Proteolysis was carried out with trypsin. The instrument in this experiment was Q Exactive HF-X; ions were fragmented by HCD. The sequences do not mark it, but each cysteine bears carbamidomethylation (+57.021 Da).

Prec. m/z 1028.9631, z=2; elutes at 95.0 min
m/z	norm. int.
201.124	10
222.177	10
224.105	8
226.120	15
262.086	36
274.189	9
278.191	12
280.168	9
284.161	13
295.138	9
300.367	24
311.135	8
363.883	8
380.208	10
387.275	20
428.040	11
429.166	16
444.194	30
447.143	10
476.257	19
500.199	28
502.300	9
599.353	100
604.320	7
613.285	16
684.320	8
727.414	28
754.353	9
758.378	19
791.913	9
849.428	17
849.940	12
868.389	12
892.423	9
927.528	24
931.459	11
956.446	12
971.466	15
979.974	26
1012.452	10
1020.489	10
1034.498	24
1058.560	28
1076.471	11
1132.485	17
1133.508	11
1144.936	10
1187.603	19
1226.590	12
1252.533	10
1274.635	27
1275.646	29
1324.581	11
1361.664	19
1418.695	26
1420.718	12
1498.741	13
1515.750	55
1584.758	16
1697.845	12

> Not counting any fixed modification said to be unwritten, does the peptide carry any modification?
Yes (phosphorylation on S4).

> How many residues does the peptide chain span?
18 residues in total.

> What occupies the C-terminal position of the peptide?
R, that is, arginine.

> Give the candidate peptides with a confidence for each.
1) TCLS[+79.9663]PGSSEMSLQPDLVR - near certain, 99%

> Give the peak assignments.
y2 at 274.19, y3 at 387.28, y4 at 502.30, y5 at 599.35, y6 at 727.41, y8 at 927.53, y9 at 1058.56, y10 at 1187.60, y11 at 1274.64, y12 at 1361.66, y13 at 1418.70, y14 at 1515.75, y14++ at 758.38, b2 at 262.09, y14-NH3 at 1498.74, y15-H3PO4 at 1584.76, y16-H3PO4 at 1697.85, y16-H3PO4++ at 849.43, b4-H3PO4 at 444.19, precursor-H3PO4++ at 979.97, internal SL at 201.12, internal QP at 226.12, y11 isotope at 1275.65

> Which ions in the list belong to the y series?
y2, y3, y4, y5, y6, y8, y9, y10, y11, y12, y13 and y14.

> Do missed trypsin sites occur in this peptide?
None were missed.

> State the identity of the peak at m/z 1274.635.
m/z 1274.635: y11, the last 11 residues (SEMSLQPDLVR), charge 1+.

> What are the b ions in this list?
b2.